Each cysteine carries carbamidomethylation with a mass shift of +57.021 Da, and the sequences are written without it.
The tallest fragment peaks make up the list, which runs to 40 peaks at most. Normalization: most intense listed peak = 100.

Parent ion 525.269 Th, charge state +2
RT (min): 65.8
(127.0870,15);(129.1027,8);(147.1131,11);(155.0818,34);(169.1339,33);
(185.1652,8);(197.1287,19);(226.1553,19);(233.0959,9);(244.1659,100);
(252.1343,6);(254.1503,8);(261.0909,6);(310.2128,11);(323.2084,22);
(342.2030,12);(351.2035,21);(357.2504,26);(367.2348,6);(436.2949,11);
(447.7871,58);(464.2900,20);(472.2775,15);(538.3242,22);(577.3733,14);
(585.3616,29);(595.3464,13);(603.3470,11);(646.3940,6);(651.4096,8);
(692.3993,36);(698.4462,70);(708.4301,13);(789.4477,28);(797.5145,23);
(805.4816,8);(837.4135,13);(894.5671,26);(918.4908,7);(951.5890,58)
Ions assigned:
- 603.3470: y5
- 789.4477: y7
- 918.4908: y8
- 261.0909: b2
- 233.0959: a2
Hits:
#1 MESVLDSLR	fairly high, 90%
Backbone bonds with an ion: 3 of 8 | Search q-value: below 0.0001 | Measured neutral mass: 1048.523 Da

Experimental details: The sample was sourced from Moorella thermoacetica ATCC 39073. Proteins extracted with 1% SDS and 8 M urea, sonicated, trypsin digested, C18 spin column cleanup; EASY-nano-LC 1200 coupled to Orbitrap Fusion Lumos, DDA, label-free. Recorded for this sample: strain: ATCC 39073. Proteolysis: trypsin. The instrument in this experiment was Orbitrap Fusion Lumos; ions were fragmented by HCD.